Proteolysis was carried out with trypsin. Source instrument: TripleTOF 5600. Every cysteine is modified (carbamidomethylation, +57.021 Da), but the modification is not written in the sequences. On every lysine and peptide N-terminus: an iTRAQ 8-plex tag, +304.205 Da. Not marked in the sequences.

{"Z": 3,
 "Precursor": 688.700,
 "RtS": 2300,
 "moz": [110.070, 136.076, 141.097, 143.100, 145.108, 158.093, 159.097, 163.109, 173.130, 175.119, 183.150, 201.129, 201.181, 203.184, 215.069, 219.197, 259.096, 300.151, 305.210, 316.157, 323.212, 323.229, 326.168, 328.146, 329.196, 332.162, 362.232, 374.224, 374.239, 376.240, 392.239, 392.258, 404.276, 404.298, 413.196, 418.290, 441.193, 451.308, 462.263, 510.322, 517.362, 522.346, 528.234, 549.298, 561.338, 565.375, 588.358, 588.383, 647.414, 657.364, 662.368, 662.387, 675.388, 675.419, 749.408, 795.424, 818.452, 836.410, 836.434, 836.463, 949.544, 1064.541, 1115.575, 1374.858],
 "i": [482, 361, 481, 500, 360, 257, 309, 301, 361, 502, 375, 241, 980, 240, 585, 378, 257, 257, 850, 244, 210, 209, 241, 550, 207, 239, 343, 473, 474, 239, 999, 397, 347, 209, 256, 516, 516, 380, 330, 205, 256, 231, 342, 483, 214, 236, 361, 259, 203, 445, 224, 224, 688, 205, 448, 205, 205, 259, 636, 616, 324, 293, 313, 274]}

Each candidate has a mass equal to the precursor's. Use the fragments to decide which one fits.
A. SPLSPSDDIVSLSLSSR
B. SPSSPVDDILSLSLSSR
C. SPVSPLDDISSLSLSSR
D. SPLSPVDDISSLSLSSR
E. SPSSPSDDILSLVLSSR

Candidate C, SPVSPLDDISSLSLSSR.

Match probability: 99%
Annotation:
y1-NH3: 158.09
y1: 175.12
intact tag: 305.21
internal PLD: 326.17
y3-NH3: 332.16
b1: 392.24
internal SPLD: 413.20
internal PLDD: 441.19
y4: 462.26
y5: 549.30
b3: 588.36
y6: 662.39
b4: 675.39
y7: 749.41
y8: 836.43
y9: 949.54
y10: 1064.54
b8: 1115.58